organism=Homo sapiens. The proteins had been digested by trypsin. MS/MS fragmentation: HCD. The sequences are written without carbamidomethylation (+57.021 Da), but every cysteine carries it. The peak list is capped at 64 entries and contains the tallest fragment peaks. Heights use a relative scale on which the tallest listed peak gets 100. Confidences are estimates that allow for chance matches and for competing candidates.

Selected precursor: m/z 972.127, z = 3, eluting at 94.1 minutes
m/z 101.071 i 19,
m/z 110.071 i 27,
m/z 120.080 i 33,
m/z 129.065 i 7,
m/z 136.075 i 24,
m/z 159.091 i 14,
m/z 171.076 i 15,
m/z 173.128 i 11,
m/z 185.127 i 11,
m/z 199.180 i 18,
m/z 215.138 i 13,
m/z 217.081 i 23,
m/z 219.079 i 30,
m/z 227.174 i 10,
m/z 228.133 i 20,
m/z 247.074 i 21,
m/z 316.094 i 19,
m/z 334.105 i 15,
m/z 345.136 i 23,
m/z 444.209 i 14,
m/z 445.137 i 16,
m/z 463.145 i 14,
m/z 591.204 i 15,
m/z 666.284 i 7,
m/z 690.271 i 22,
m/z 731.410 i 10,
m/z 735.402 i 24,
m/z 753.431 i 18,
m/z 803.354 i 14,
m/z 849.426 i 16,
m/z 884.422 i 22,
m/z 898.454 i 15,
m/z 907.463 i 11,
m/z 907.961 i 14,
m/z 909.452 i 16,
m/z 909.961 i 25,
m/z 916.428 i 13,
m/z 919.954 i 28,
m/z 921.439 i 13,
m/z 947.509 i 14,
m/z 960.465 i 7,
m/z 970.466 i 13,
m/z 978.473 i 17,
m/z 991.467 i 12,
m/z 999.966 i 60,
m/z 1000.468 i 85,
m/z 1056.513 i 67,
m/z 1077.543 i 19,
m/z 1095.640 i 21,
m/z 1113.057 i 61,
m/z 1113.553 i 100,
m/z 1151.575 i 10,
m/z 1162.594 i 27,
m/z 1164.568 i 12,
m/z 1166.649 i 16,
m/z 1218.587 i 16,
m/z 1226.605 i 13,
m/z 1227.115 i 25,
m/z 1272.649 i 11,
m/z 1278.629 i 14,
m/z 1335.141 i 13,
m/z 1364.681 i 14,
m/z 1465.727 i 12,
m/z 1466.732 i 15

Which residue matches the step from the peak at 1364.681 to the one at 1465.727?
The interval measures 101.046 and matches threonine (T), residue mass 101.048.

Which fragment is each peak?
849.43 (y6), 978.47 (y7 +E), 1077.54 (y8 +V), 1364.68 (y11 +SSI), 1465.73 (y12 +T), 884.42 (y15²⁺ +SSQ), 919.95 (y16²⁺ +A), 999.97 (y17²⁺ +C), 1056.51 (y18²⁺ +L), 1113.06 (y19²⁺ +L), 1162.59 (y20²⁺ +V), 1226.61 (y21²⁺ +Q), 247.07 (b2 +DM), 334.11 (b3 +S), 463.15 (b4 +E), 591.20 (b5 +Q), 690.27 (b6 +V), 803.35 (b7 +L), 916.43 (b8 +L), 960.47 (y7-H2O), 991.47 (y17-NH3²⁺), 316.09 (b3-H2O), 445.14 (b4-H2O), 219.08 (a2), 199.18 (internal LL-CO), 217.08 (internal SE), 227.17 (internal LL), 228.13 (internal QV), 345.14 (internal SEQ), 101.07 (imm Q), 159.09 (imm W), 1000.47 (y17²⁺+i), 1113.55 (y19²⁺+i), 1227.12 (y21²⁺+i), 1466.73 (y12+i)

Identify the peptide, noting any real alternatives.
DMSEQVLLCASSQTSSIVECWSLRK (firm)

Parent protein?
Mediator of RNA polymerase II transcription subunit 16 (MED16, Q9Y2X0), residues 289 to 313.

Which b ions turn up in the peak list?
b2, b3, b4, b5, b6, b7 and b8.

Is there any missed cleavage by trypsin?
1: after R24.

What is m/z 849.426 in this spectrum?
At m/z 849.426: y6, corresponding to the last 6 residues (CWSLRK), charge 1+.